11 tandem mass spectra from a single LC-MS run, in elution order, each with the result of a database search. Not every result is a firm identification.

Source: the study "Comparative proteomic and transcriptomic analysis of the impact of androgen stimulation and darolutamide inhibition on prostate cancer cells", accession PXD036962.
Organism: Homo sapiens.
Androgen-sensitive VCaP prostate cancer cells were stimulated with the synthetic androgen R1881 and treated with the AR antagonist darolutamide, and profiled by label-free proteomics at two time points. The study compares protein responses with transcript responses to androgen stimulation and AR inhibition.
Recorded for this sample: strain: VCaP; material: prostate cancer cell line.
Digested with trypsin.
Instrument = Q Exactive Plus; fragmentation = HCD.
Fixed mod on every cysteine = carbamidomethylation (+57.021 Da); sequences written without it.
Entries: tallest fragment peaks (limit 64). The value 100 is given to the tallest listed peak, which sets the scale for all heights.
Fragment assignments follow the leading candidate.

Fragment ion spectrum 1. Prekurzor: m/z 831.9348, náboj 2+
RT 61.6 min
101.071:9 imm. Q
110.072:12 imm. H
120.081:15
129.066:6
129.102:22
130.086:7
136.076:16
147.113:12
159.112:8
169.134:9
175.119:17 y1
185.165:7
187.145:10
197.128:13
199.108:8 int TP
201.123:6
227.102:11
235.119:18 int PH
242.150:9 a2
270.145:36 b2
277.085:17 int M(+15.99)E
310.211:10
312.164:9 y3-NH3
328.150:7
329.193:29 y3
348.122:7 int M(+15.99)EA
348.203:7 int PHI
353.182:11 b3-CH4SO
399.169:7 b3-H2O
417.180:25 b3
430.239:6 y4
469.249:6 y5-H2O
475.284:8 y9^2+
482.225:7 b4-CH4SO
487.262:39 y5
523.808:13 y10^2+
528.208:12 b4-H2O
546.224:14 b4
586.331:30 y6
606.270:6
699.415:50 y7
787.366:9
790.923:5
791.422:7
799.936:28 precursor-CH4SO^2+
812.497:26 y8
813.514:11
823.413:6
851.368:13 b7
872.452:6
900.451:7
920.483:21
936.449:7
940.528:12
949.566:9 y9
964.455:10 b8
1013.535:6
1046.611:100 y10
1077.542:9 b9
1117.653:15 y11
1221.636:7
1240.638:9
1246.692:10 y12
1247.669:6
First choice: (+27.99)-LQM(+15.99)EAPHIIVGTPGR
How sure: 85%
Backbone bonds with an ion: 12 of 14
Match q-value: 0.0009
Protein's organism: Homo sapiens
Order not fixed by the main ion series: L1-Q2, P13-G14

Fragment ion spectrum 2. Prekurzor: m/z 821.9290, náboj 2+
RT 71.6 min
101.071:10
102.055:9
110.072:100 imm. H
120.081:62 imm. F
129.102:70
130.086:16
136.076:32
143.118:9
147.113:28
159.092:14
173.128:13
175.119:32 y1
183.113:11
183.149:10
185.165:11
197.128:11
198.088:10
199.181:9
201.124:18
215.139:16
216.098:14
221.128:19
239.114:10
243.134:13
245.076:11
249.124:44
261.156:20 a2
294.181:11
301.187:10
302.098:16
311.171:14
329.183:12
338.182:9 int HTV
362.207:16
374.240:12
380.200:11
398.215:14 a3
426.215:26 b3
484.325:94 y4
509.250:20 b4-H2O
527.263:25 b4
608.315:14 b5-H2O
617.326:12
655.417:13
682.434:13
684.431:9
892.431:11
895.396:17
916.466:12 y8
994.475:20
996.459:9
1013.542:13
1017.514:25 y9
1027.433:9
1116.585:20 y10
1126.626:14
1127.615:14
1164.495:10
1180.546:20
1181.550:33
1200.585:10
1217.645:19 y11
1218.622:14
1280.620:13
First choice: (+27.99)-IFHTVTTTDDPVIR
How sure: 35%

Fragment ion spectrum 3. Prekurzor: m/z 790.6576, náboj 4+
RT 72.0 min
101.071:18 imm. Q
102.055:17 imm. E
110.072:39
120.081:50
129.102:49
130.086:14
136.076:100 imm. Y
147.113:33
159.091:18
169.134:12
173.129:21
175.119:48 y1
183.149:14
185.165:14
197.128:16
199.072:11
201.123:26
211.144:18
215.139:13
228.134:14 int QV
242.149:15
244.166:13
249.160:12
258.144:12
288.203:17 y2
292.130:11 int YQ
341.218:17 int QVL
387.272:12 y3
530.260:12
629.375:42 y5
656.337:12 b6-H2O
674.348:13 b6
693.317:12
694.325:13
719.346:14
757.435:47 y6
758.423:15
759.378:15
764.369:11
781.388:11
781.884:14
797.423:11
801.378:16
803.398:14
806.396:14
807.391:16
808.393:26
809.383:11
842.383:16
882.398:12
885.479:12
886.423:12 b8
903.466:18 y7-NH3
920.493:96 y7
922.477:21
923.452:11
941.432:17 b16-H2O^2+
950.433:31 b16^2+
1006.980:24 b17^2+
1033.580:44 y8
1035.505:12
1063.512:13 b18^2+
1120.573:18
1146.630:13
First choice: KTQQTSPDKVDYEYSELLLYQNQVLR isolated at M+1
How sure: 90%
Backbone bonds with an ion: 11 of 25
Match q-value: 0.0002
Protein's organism: Homo sapiens
Order not fixed by the main ion series: K1-S6, P7-D8, K9-E16, N22-Q23

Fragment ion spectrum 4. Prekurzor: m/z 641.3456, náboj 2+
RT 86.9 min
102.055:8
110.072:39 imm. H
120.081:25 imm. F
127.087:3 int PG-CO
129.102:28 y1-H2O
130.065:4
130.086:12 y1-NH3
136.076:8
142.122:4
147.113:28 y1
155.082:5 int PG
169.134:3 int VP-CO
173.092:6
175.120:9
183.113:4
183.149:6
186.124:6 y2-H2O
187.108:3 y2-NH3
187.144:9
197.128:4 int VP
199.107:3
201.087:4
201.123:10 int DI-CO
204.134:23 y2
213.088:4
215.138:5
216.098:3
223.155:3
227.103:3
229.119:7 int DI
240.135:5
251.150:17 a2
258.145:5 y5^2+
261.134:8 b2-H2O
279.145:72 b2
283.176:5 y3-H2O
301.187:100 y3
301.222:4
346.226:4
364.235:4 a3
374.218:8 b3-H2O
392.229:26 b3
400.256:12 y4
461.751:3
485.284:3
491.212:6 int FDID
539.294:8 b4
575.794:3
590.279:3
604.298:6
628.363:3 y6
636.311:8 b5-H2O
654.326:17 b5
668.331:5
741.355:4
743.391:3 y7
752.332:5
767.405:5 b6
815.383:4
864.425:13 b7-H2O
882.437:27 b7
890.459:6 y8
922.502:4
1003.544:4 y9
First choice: (+27.99)-IHLFDIDVPGK
How sure: 90%
Backbone bonds with an ion: 9 of 10
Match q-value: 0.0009
Protein's organism: Homo sapiens
Order not fixed by the main ion series: I1-H2

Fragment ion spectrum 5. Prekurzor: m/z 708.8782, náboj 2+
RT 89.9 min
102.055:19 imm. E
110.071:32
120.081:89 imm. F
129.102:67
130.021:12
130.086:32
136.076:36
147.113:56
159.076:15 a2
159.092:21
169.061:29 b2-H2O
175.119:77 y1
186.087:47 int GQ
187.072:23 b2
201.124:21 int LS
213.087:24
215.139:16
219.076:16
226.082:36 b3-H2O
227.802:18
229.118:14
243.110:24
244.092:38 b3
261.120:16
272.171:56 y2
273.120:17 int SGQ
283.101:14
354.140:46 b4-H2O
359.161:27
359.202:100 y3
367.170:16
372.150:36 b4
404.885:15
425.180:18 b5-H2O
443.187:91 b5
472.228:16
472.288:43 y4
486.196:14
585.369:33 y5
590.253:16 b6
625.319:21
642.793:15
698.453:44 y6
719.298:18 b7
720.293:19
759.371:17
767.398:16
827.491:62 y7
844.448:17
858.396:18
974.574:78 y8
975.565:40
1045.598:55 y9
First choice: (+27.99)-ASGQAFELILSPR
How sure: 85%
Backbone bonds with an ion: 11 of 12
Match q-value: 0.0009
Protein's organism: Homo sapiens
Order not fixed by the main ion series: A1-S2

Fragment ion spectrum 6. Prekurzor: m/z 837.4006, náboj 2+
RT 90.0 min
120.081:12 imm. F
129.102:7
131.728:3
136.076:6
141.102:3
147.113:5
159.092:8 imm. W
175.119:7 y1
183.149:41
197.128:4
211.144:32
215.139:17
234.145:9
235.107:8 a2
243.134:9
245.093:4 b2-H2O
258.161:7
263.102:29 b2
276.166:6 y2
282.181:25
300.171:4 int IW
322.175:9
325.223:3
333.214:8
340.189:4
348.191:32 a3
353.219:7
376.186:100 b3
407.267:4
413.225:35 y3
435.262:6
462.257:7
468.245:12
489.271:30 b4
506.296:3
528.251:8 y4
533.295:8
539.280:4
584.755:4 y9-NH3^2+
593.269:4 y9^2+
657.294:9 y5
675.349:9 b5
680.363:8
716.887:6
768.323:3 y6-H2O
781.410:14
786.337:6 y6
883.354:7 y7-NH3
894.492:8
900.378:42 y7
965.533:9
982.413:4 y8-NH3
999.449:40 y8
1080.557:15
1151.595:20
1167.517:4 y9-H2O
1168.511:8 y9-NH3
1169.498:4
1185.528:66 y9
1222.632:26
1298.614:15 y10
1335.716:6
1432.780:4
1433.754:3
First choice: (+27.99)-SFLIWVNEEDHTR
How sure: 85%
Backbone bonds with an ion: 11 of 12
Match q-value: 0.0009
Protein's organism: Homo sapiens
Order not fixed by the main ion series: S1-F2

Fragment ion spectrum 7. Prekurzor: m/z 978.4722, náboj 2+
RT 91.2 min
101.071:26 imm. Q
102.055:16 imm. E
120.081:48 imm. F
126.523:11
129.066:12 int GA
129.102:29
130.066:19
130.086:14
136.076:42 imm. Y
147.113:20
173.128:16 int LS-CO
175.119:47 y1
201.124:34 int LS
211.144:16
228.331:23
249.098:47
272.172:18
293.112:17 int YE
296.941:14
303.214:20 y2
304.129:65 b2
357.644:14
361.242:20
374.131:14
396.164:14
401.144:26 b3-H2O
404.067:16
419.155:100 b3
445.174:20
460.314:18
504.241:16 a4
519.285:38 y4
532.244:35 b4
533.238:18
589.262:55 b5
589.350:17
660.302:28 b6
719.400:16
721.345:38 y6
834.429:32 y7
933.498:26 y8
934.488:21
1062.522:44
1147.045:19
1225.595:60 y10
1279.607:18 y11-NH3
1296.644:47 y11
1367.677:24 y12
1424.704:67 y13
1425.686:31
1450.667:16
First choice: (+27.99)-FQDLGAAYEVLSDSEKR
How sure: 90%
Backbone bonds with an ion: 12 of 16
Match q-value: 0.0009
Protein's organism: Homo sapiens
Order not fixed by the main ion series: F1-Q2, Y8-E9, S12-D13, S14-E15

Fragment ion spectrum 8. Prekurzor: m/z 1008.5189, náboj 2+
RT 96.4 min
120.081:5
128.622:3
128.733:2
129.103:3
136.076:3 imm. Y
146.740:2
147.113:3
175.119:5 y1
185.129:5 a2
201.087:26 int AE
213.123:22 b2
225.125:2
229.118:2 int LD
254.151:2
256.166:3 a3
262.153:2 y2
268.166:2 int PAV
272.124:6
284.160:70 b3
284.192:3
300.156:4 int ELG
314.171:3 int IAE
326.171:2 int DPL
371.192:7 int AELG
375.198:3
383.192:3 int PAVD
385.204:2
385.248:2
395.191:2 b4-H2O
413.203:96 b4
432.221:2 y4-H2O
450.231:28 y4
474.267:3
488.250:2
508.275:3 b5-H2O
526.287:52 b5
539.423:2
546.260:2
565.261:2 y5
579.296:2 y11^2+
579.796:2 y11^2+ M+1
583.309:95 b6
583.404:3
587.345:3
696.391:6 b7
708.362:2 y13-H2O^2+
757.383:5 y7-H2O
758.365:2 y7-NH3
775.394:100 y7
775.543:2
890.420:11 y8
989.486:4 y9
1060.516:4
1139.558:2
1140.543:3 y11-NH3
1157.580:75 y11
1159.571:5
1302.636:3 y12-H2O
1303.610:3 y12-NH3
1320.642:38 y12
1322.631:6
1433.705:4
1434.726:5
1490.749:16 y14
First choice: (+27.99)-AIAELGIYPAVDPLDSTSR
How sure: 90%
Backbone bonds with an ion: 14 of 18
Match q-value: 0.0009
Protein's organism: Homo sapiens
Order not fixed by the main ion series: A1-I2, P9-A10, P13-L14, S16-T17

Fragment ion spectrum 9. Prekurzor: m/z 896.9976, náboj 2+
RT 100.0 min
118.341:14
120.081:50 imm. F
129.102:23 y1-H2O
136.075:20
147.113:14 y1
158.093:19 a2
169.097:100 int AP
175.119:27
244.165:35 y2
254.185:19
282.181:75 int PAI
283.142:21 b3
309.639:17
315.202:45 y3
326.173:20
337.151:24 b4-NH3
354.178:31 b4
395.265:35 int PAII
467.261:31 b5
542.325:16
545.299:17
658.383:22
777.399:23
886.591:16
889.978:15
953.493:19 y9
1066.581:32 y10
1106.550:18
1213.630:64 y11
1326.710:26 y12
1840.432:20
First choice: NAPAIIFID(-18.01)ELDAIAPK
How sure: 40%
Close rivals: NAPAIIFIDELD(-18.01)AIAPK (confidence 40%); NAPAIIFIDE(-18.01)LDAIAPK (confidence 5%)
The fragments leave the site open.
Protein's organism: Homo sapiens

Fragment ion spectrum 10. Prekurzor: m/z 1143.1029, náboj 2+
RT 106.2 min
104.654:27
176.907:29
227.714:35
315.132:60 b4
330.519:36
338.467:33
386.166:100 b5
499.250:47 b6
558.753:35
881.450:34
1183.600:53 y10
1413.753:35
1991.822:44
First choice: (+27.99)-GSAAAIIVYDITKEETFSTLK
How sure: 25%
Close rivals: GS(+27.99)AAAIIVYDITKEETFSTLK (confidence 10%)
The fragments leave the site open.

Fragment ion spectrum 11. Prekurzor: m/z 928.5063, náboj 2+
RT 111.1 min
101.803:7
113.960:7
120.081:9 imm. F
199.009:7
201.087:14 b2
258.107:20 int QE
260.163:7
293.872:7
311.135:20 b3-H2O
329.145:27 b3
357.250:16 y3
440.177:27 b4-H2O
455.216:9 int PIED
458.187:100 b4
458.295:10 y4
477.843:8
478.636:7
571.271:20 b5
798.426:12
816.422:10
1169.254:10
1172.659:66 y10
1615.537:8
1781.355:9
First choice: (+27.99)-ATQELIPIEDFITPLK
How sure: 35%